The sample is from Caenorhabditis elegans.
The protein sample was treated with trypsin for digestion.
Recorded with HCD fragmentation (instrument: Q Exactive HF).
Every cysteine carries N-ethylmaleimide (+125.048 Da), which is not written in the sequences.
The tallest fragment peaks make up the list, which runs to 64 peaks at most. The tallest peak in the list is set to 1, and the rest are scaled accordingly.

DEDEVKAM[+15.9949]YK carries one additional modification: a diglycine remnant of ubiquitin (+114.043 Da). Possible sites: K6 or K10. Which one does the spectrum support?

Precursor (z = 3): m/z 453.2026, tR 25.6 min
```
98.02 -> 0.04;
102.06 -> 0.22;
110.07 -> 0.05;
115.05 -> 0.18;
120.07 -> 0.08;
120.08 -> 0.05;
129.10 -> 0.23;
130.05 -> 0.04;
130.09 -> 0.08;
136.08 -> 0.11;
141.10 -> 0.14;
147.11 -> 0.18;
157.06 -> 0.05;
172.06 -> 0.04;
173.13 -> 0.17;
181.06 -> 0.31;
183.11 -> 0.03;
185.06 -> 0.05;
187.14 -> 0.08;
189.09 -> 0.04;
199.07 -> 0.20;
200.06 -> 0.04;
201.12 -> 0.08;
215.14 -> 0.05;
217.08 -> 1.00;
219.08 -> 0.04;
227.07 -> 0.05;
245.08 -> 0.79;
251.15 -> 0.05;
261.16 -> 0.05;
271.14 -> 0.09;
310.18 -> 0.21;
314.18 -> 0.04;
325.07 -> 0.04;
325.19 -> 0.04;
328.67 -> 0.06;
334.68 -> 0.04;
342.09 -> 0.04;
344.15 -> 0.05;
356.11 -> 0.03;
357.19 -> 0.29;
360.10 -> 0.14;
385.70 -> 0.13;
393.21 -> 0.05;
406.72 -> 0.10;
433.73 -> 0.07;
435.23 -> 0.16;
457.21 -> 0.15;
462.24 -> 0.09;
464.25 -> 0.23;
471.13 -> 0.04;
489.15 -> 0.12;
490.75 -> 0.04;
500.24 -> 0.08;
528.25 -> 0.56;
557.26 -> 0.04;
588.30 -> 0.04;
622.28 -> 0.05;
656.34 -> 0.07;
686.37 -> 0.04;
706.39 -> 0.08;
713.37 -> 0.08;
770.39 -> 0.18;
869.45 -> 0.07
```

The modification is assigned to K6: DEDEVK[+114.0429]AM[+15.9949]YK. The assignment to K6 agrees with y1+ at 147.11, y2+ at 310.18 and y4+ at 528.25, while the assignment to K10 does not.

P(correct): 99%
Labelled peaks: {"Imm-E": 102.06, "y1-H2O+": 129.10, "y1-NH3+": 130.09, "Imm-Y": 136.08, "y1+": 147.11, "a2+": 217.08, "int AM[+15.9949]": 219.08, "b2-H2O+": 227.07, "b2+": 245.08, "y2+": 310.18, "int K[+114.0429]A": 314.18, "b3-H2O+": 342.09, "int DEV": 344.15, "b3+": 360.10, "y5++": 385.70, "y3-CH4SO+": 393.21, "y6++": 435.23, "y3+": 457.21, "y4-CH4SO+": 464.25, "b4-H2O+": 471.13, "b4+": 489.15, "y7-H2O++": 490.75, "y4+": 528.25, "y8++": 557.26, "y5-CH4SO+": 706.39, "y5+": 770.39, "y6+": 869.45}